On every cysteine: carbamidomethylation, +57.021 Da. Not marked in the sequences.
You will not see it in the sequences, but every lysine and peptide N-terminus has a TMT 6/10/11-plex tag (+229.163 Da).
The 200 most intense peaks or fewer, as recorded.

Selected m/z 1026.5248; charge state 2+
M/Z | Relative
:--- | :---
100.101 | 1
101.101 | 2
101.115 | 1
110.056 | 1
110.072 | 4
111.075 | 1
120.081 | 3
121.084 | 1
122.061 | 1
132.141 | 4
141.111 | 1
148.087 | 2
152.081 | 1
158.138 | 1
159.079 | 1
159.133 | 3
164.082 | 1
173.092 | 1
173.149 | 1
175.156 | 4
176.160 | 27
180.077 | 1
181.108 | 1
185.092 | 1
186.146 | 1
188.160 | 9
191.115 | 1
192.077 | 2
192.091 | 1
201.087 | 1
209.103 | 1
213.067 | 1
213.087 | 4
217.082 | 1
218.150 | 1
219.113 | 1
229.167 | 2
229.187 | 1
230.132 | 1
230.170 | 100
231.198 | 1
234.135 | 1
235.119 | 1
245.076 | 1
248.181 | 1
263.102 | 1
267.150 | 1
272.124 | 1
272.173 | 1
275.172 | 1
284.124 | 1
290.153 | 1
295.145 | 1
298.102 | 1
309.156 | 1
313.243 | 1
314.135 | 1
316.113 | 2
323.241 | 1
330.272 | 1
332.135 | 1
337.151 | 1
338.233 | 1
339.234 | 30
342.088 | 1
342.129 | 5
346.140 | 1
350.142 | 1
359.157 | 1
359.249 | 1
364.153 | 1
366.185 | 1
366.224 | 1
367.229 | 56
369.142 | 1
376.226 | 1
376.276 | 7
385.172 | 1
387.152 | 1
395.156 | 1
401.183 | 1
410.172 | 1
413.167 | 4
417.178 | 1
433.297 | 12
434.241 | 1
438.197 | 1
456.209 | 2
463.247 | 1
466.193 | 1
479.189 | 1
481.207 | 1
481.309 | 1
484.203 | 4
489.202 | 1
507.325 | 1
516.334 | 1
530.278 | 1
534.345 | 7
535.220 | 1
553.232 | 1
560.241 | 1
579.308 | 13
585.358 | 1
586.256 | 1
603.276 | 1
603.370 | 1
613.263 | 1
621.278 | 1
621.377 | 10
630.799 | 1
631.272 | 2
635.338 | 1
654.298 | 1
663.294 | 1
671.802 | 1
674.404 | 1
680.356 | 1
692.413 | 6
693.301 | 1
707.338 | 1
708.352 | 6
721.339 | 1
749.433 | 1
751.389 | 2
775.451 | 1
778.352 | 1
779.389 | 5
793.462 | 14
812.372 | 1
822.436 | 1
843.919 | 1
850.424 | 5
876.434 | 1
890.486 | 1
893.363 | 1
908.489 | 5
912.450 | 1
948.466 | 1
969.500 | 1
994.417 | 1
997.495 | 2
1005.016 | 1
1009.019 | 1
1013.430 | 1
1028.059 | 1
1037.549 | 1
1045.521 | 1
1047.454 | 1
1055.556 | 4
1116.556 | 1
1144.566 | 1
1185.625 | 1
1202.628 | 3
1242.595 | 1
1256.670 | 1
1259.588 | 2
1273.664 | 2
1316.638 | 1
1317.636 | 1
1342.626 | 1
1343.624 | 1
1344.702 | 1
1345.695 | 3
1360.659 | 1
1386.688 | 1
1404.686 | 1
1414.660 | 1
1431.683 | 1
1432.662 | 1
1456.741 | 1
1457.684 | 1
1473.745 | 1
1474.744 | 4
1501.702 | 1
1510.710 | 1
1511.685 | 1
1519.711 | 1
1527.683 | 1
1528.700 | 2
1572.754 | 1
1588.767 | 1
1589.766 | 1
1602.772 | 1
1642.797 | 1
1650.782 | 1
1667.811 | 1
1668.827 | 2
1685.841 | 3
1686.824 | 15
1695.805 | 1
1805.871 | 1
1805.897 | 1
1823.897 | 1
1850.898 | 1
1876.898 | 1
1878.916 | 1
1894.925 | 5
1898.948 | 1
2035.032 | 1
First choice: HPDEAAFFDTASTGK
Confidence: near certain, 99%
Lower-ranked matches: n/a
Precursor mass error: -0.7 ppm | Share of listed intensity explained: 71% | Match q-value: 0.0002 | Source protein: Fibrinogen alpha chain (FGA, P02671) | Measured neutral mass: 2051.035 Da | Order taken from the database: none
Ions assigned: 376.276 y(1), 433.297 y(2), 534.345 y(3), 621.377 y(4), 692.413 y(5), 793.462 y(6), 908.489 y(7), 1055.556 y(8), 1202.628 y(9), 1273.664 y(10), 1344.702 y(11), 1473.745 y(12), 1588.767 y(13), 367.229 b(1), 579.308 b(3), 708.352 b(4), 779.389 b(5), 850.424 b(6), 997.495 b(7), 1144.566 b(8), 1259.588 b(9), 1431.683 b(11), 359.249 y(1)-NH3, 516.334 y(3)-H2O, 603.370 y(4)-H2O, 674.404 y(5)-H2O, 775.451 y(6)-H2O, 890.486 y(7)-H2O, 1037.549 y(8)-H2O, 1667.811 y(14)-H2O, 1342.626 b(10)-H2O, 707.338 b(11)-H2O^2+, 339.234 a(1), 680.356 a(4), 751.389 a(5), 822.436 a(6), 969.500 a(7), 173.092 TA internal, 185.092 PD-CO internal, 201.087 EA internal, 213.087 PD internal, 217.082 DT internal, 219.113 AF internal, 245.076 DE internal, 263.102 FD internal, 267.150 FF-CO internal, 272.124 EAA internal, 290.153 AAF internal, 295.145 FF internal, 298.102 DEA-H2O internal, 316.113 DEA internal, 342.129 PDE internal, 346.140 FDT-H2O internal, 364.153 FDT internal, 387.152 DEAA internal, 410.172 FFD internal, 413.167 PDEA internal, 481.207 AFFD internal, 484.203 PDEAA internal, 631.272 PDEAAF internal, 110.072 immonium H, 120.081 immonium F, 230.170 tag ion, 111.075 immonium H isotope, 121.084 immonium F isotope

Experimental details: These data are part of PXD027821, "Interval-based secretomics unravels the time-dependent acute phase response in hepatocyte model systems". The biological material was derived from Homo sapiens. Conditions of this sample: material: secretome (cell culture supernatant). Protein cleavage by trypsin. Tandem mass spectra were obtained on Q Exactive.